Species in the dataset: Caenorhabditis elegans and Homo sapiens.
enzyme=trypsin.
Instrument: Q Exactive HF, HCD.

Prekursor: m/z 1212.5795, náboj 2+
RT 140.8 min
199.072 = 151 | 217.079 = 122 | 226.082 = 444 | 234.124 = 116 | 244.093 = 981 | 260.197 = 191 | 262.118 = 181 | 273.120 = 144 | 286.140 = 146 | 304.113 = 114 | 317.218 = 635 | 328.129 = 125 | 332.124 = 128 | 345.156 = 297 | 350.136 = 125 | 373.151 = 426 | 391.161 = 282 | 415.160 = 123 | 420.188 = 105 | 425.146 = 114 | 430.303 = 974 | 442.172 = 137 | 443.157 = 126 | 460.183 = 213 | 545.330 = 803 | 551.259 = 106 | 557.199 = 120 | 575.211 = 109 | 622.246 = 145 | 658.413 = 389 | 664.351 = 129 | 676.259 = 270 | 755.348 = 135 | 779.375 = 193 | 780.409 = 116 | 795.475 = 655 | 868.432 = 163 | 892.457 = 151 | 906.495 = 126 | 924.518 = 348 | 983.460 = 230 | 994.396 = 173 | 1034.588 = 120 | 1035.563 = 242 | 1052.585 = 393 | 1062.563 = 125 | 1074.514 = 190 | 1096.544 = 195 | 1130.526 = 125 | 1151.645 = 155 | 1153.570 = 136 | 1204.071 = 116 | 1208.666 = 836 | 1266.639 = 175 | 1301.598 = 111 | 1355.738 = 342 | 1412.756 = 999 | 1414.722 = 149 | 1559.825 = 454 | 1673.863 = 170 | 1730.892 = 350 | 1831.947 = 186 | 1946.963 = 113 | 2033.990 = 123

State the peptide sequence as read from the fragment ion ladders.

The precursor is at m/z 1212.5795, its charge is 2+, and its neutral mass is 2423.144 Da.

From the C-terminus, the y series, with water plus one proton (19.018) as its origin:
y2 260.197: +241.179 = perhaps K + L/I (order unknown)
y3 317.218: +57.021 = G
y4 430.303: +113.085 = L/I
y5 545.330: +115.027 = D
y6 658.413: +113.083 = L/I
y7 795.475: +137.062 = H
y8 924.518: +129.043 = E
y9 1052.585: +128.067 = Q
y10 1151.645: +99.060 = V
y11 1208.666: +57.021 = G
y12 1355.738: +147.072 = F
y13 1412.756: +57.018 = G
y14 1559.825: +147.069 = F
y15 1673.863: +114.038 = N
y16 1730.892: +57.029 = G
y17 1831.947: +101.055 = T
y18 1946.963: +115.016 = D
y19 2033.990: +87.027 = S
Last y ion to MH+: 390.16 = an unassigned stretch

b ladder as read from the N-terminus, with a proton (1.007) as the base:
b2 244.093: +243.086 = perhaps D + Q, or E + N, or G + W (order unknown)
b3 391.161: +147.068 = F

What the steps support is [243.086 Da]FSDTGNFGFGVQEHLDLG[241.179 Da]; they leave the rest open. I and L are not distinguished.

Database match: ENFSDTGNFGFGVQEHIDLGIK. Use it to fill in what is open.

EN weighs 243.086, for the gap of 243.086.
IK weighs 241.179, for the gap of 241.179.
Peptide mass: 2423.139 Da (calculated).

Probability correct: 0.99
Assignments: 226.08 [b2-18], 234.12 [internal NF-28], 244.09 [b2], 260.20 [y2], 262.12 [internal NF], 273.12 [internal TGN], 286.14 [internal DLG], 304.11 [internal SDT], 317.22 [y3], 332.12 [internal FSD-18], 350.14 [internal FSD], 373.15 [b3-18], 391.16 [b3], 420.19 [internal TGNF], 430.30 [y4], 460.18 [b4-18], 545.33 [y5], 575.21 [b5-18], 658.41 [y6], 676.26 [b6-18], 780.41 [y14^2+], 795.48 [y7], 924.52 [y8], 994.40 [b9-18], 1052.59 [y9], 1130.53 [b21-18^2+], 1151.65 [y10], 1204.07 [prec-17^2+], 1208.67 [y11], 1355.74 [y12], 1412.76 [y13], 1559.83 [y14], 1673.86 [y15], 1730.89 [y16], 1831.95 [y17], 1946.96 [y18], 2033.99 [y19]